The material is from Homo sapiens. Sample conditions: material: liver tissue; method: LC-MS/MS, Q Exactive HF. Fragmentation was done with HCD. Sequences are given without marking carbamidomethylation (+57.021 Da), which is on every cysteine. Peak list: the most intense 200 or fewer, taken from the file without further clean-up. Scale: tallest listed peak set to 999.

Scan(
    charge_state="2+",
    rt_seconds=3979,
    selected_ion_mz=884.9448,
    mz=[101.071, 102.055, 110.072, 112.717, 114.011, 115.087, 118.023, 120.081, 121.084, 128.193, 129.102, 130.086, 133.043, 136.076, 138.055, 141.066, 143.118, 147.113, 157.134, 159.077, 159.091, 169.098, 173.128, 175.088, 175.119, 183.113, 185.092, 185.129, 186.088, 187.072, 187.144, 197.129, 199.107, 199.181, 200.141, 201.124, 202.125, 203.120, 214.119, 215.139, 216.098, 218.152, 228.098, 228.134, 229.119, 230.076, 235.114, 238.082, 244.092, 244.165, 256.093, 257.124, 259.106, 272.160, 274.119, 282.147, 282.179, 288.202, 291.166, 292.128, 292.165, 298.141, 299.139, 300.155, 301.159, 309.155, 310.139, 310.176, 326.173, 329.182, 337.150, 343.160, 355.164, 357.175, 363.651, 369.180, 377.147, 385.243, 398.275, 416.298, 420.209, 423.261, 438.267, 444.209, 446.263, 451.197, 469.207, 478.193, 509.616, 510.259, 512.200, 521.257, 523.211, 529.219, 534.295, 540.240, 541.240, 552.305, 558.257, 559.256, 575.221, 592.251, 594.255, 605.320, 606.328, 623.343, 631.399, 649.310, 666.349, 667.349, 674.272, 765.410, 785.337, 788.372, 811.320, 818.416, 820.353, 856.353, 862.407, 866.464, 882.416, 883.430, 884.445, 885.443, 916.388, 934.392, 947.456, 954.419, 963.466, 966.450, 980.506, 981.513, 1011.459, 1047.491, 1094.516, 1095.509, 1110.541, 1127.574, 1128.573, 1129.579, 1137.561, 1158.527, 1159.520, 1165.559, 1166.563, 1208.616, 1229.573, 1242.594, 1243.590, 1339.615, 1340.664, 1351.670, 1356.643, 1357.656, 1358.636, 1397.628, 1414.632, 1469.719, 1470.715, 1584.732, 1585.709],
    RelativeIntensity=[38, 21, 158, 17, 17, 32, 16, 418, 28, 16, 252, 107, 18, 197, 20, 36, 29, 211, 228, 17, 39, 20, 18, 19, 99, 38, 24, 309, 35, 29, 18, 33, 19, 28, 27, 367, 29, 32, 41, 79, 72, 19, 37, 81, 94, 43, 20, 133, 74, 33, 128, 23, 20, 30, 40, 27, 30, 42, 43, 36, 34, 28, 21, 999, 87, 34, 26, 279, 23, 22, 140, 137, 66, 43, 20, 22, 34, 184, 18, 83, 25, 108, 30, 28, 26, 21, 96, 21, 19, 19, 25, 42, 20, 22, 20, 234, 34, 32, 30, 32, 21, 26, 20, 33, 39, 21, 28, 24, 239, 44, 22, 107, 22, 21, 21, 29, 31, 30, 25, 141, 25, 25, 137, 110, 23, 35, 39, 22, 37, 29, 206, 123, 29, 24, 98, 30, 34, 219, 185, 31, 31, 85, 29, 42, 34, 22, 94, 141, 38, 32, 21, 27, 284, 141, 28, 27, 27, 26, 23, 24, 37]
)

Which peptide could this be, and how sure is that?
LADINDFNTVNEIYK, probability 0.99

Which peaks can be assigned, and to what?
E immonium = 102.055 | F immonium = 120.081 | F immonium M+1 = 121.084 | y1-18 = 129.102 | y1-17 = 130.086 | Y immonium = 136.076 | y1 = 147.113 | a2 = 157.134 | internal-AD-28 = 159.077 | internal-TV-28 = 173.128 | internal-TV-18 = 183.113 | b2 = 185.129 | internal-AD = 187.072 | internal-IN-28 = 200.141 | internal-TV = 201.124 | internal-TV M+1 = 202.125 | internal-VN = 214.119 | internal-NT = 216.098 | internal-IN = 228.134 | internal-DI = 229.119 | internal-ND = 230.076 | internal-NE = 244.092 | a3 = 272.160 | b3-18 = 282.147 | y2-18 = 292.165 | b3 = 300.155 | b3 M+1 = 301.159 | y2 = 310.176 | internal-DIN = 343.160 | internal-NEI = 357.175 | internal-NDF = 377.147 | y3 = 423.261 | internal-TVNE = 444.209 | internal-DFNT = 478.193 | b5-17 = 510.259 | y4-18 = 534.295 | y4 = 552.305 | y5 = 666.349 | y5 M+1 = 667.349 | y6 = 765.410 | y7 = 866.464 | y8 = 980.506 | y8 M+1 = 981.513 | y9-17 = 1110.541 | y9 = 1127.574 | y9 M+1 = 1128.573 | y9 M+2 = 1129.579 | y10 = 1242.594 | y10 M+1 = 1243.590 | y11-17 = 1339.615 | y11 = 1356.643 | y11 M+1 = 1357.656 | y12 = 1469.719 | y12 M+1 = 1470.715

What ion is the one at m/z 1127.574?
It is y9 at m/z 1127.574: the last 9 residues (FNTVNEIYK), charge 1+.

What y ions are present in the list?
y1, y2, y3, y4, y5, y6, y7, y8, y9, y10, y11 and y12.

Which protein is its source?
2-iminobutanoate/2-iminopropanoate deaminase (RIDA, P52758), residues 83 to 97.

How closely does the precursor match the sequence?
Theoretical m/z = 884.9412, thus error = +4.0 ppm.